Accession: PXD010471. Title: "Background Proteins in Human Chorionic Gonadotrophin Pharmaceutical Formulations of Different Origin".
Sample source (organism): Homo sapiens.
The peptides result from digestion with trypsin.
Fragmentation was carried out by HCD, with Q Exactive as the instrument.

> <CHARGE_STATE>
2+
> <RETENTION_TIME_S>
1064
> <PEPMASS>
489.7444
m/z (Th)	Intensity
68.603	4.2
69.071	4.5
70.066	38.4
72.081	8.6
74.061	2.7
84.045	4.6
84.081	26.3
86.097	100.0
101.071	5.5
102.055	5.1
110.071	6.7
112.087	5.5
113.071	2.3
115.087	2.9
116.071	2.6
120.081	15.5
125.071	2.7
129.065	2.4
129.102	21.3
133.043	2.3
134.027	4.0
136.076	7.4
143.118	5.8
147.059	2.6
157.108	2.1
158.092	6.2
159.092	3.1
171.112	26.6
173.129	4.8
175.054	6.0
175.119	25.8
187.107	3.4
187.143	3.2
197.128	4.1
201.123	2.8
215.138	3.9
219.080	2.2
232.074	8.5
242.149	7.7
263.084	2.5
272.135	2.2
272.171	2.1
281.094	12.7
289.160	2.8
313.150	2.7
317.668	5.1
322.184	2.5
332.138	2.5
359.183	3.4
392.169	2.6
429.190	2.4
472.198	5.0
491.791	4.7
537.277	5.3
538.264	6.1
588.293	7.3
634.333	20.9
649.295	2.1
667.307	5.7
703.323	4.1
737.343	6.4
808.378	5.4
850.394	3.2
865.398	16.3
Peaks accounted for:
| m/z | ion |
|---|---|
| 175.119 | y1 |
| 289.160 | y3 |
| 392.169 | y4 |
| 588.293 | y6 |
| 703.323 | y7 |
| 850.394 | y8 |
| 157.108 | y1-H2O |
| 158.092 | y1-NH3 |
| 272.135 | y3-NH3 |
| 472.198 | y5-NH3 |
| 70.066 | P immonium |
| 72.081 | V immonium |
| 84.081 | K-NH3 immonium |
| 112.087 | R-NH3 immonium |
| 120.081 | F immonium |
Putative peptide: KFDVPCGGR (confidence 90%)
Mods: none
Monoisotopic mass: 977.4753 Da
Precursor mass error: -1.1 ppm
Share of listed intensity explained: 29%
Bond coverage: 6 of 8
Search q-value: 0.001
Species: Homo sapiens
Observed mass: 977.474 Da